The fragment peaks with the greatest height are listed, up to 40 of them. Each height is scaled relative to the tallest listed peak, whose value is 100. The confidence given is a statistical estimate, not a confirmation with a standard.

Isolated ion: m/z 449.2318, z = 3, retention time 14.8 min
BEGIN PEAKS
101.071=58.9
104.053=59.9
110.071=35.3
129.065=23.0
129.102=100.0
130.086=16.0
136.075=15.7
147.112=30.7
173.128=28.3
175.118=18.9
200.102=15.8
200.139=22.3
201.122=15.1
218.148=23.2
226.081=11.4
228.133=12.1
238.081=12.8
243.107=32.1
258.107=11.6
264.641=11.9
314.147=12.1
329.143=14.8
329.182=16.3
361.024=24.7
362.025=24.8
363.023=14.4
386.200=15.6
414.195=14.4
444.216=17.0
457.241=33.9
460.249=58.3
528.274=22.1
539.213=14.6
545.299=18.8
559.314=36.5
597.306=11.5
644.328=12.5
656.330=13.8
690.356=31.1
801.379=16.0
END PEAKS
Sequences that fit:
  AKGEAAQMVNQAK (confidence 0.99)
Modifications: none
Calculated mass: 1344.6820 Da
Share of listed intensity explained: 67%
Cleavages seen: 9 of 12
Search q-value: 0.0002
Protein: Protein HflK (hflK, A0A0K2GI56)
Organism: Nitrospira moscoviensis
Observed mass: 1344.674 Da
Order taken from the database: A1-K2, G3-E4, N10-Q11
Fragment ions: 129.10 y(1)-H2O, 104.05 immonium M, 101.07 immonium Q, 460.25 y(4), 559.31 y(5), 457.24 b(5), 243.11 int(NQ), 690.36 y(6), 147.11 y(1), 218.15 y(2), 200.14 b(2), 528.27 b(6), 329.18 y(3)-NH3, 130.09 y(1)-NH3, 801.38 y(7)-NH3, 200.10 int(AQ), 386.20 b(4), 201.12 y(2)-NH3, 329.14 int(GEAA), 656.33 b(7), 264.64 b(6)++, 258.11 int(GEA)

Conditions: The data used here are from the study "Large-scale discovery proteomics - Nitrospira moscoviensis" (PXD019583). Material from Nitrospira moscoviensis was analysed. Sample details: run type: fraction series; strain: M-1; genome: NZ_CP011801.1; material: cells; medium: NOB mineral salts medium with nitrite; setting: membrane bioreactor, steady state; extract: soluble protein fraction, high pH reversed-phase fractionated; fraction: high pH fraction 2. Digested with trypsin. Spectra were acquired on Q Exactive.